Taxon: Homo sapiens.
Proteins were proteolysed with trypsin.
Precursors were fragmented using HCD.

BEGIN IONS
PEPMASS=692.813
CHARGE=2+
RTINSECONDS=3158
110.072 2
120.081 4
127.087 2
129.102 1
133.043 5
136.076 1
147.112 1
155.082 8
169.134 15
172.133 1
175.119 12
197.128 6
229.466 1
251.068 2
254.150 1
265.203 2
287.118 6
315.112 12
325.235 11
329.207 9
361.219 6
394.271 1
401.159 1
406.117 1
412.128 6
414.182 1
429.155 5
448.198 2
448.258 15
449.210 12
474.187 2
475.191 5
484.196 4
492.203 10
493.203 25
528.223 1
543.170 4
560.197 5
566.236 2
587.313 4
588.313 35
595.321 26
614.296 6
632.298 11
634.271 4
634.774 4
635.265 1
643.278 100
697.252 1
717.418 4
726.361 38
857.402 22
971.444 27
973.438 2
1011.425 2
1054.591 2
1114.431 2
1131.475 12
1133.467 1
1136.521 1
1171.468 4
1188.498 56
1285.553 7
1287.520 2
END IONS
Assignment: VPGC(+57.02)NMMFSSVR (confidence 0.99)
PTMs: carbamidomethylation on C4
Calculated monoisotopic mass: 1383.6097 Da
Bonds covered: 9 of 11
Species: Homo sapiens
Order not fixed by the main ion series: F8-S9, S10-V11
Fragment assignments: 175.119: y(1) | 361.219: y(3) | 595.321: y(5) | 726.361: y(6) | 857.402: y(7) | 971.444: y(8) | 1131.475: y(9) | 566.236: y(9)(2+) | 1188.498: y(10) | 1285.553: y(11) | 643.278: y(11)(2+) | 197.128: b(2) | 254.150: b(3) | 414.182: b(4) | 528.223: b(5) | 1171.468: y(10)-NH3 | 634.271: y(11)-H2O(2+) | 169.134: a(2) | 127.087: internal PG-CO | 155.082: internal PG | 315.112: internal PGC(+57.02) | 429.155: internal PGC(+57.02)N | 560.197: internal PGC(+57.02)NM | 120.081: imm. F | 133.043: imm. C(cam) | 634.774: y(11)-H2O(2+)+i